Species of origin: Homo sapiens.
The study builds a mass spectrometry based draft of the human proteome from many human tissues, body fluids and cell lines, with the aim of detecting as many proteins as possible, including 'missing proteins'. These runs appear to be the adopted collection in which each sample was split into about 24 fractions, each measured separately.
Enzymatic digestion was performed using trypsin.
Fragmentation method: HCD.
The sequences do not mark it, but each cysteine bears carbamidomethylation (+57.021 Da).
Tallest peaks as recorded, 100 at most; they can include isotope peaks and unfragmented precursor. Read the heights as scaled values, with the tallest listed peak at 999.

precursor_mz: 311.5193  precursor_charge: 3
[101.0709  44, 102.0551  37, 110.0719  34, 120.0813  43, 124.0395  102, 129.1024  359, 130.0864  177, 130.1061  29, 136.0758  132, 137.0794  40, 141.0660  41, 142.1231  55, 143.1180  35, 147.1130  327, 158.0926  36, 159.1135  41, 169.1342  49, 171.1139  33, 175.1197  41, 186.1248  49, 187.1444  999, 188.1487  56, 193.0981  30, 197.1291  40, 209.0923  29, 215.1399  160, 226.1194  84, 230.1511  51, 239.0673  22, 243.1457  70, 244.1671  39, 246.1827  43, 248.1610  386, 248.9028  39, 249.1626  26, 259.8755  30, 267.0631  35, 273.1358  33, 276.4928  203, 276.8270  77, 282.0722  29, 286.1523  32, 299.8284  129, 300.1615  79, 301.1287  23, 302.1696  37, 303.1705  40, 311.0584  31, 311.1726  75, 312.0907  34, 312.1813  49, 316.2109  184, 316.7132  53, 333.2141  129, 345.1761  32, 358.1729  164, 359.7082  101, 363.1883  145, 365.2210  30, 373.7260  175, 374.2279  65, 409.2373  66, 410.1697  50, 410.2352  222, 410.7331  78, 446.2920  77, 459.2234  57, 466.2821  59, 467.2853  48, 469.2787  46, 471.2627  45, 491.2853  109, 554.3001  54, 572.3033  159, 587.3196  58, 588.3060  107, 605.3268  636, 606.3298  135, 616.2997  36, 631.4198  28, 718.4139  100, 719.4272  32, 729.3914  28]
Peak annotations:
ion	m/z
y1+ +K	147.1130
y2+ +T	248.1610
y3+ +D	363.1883
y4+ +K	491.2853
y5+ +N	605.3268
y5++	303.1705
y6+ +I	718.4139
y6++	359.7082
y7++ +T	410.2352
b2+ +IT	215.1399
y1-H2O+	129.1024
y1-NH3+	130.0864
y2-H2O+	230.1511
y3-H2O+	345.1761
y5-H2O+	587.3196
y5-NH3+	588.3060
b2-H2O+	197.1291
a2+	187.1444
int NK	243.1457
int NKD	358.1729
int NKDT	459.2234
y1-H2O+ iso1	130.1061
a2+ iso1	188.1487
y2+ iso1	249.1626
y7++ iso1	410.7331
y5+ iso1	606.3298
Potential peptides:
  ITINKDTK (prob. 0.99)
Modifications: none
Chemical formula: C40H73N11O14
Bond coverage: 7 of 7
Measured neutral mass: 931.536 Da